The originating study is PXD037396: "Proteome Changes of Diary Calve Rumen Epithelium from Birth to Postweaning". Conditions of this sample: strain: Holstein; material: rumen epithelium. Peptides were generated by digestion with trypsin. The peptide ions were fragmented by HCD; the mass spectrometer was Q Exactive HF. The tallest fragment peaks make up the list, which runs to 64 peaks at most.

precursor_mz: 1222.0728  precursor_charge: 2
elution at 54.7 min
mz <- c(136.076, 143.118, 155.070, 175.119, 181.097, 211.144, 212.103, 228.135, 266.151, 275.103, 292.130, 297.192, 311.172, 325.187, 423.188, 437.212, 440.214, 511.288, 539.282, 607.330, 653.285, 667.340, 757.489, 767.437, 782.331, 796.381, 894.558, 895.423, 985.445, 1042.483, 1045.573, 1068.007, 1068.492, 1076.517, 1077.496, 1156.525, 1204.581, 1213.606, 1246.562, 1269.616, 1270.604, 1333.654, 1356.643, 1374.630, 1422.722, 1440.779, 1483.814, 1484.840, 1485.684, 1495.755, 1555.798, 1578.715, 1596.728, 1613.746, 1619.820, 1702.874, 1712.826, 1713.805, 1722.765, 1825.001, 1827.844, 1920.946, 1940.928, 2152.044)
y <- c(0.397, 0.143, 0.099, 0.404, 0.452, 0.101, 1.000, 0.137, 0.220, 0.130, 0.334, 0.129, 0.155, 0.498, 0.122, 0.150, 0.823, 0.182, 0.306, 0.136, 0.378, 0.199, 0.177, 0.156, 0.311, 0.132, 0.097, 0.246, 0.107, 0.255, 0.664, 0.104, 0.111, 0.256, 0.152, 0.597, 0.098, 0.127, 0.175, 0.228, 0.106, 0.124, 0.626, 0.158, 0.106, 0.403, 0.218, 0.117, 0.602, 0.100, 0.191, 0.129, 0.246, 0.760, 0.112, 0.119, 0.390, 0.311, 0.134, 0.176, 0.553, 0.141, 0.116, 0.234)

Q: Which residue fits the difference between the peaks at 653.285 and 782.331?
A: Here the gap is 129.046, a match for glutamate (E) with its residue mass of 129.043.

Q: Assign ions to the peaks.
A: 136.076 -> immonium Y, 175.119 -> y1, 212.103 -> internal PN, 228.135 -> internal NI, 275.103 -> b2-NH3, 292.130 -> b2, 325.187 -> internal PNI, 437.212 -> y3, 440.214 -> internal PNID, 539.282 -> internal PNIDV, 653.285 -> y5, 667.340 -> internal PNIDVQ, 782.331 -> y6, 895.423 -> y7, 1042.483 -> y8, 1068.007 -> y18-NH3++, 1076.517 -> y18++, 1156.525 -> y9, 1269.616 -> y10, 1270.604 -> b11-NH3, 1356.643 -> y11, 1485.684 -> y12, 1596.728 -> y13-NH3, 1613.746 -> y13, 1712.826 -> y14, 1827.844 -> y15, 1940.928 -> y16, 2152.044 -> y18

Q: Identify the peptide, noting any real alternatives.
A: YQPNIDVQESINFLESEFDR
Confidence in the match: 0.99
Alternatives: none

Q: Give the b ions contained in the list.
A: b2.